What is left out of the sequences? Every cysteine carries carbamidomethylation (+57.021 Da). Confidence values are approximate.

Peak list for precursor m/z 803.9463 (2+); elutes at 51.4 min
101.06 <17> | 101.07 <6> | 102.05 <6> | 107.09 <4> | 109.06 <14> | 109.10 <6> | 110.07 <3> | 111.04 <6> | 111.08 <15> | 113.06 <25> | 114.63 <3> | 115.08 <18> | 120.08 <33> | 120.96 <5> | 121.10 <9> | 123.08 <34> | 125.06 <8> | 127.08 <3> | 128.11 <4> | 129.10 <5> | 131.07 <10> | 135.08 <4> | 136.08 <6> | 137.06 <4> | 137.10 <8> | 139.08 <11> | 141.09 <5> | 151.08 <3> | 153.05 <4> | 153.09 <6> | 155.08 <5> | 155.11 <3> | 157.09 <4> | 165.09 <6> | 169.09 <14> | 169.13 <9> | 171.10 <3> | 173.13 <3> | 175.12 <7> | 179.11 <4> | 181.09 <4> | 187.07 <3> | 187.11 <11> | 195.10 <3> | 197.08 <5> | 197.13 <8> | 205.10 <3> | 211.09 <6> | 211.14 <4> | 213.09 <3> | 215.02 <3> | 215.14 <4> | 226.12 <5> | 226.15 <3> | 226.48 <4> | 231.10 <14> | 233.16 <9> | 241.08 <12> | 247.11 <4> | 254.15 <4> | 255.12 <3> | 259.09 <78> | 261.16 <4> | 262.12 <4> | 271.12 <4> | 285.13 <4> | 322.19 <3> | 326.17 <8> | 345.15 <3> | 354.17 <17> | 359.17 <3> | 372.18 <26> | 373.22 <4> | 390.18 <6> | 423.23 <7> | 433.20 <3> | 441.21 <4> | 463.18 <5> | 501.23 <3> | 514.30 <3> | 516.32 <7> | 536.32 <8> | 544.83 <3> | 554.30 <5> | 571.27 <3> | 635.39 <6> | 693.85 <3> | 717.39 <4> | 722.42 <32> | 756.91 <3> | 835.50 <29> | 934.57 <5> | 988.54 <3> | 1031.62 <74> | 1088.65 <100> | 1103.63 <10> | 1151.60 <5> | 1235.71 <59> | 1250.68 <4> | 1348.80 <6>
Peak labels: a1 = 102.05, F immonium = 120.08, GP internal = 155.08, PV-CO internal = 169.13, y1 = 175.12, SV internal = 187.11, PV internal = 197.13, FG internal = 205.10, LT internal = 215.14, a2 = 231.10, IF-CO internal = 233.16, b2-H2O = 241.08, GPV internal = 254.15, b2 = 259.09, IF internal = 261.16, y2 = 322.19, b3-H2O = 354.17, b3 = 372.18, y3 = 423.23, b4-H2O = 501.23, y9++ = 516.32, y4 = 536.32, y10++ = 544.83, y5 = 635.39, y6 = 722.42, y7 = 835.50, y8 = 934.57, y9 = 1031.62, y10 = 1088.65, y11 = 1235.71, y12 = 1348.80
Putative peptide: EEIFGPVLSVLTFR
Match confidence: secure
Calculated mass: 1605.8766 Da | Bond coverage: 12 of 13 | Observed mass: 1605.878 Da

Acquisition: Digest: trypsin. For these measurements the instrument was Orbitrap Exploris 480 and fragmentation was done by HCD.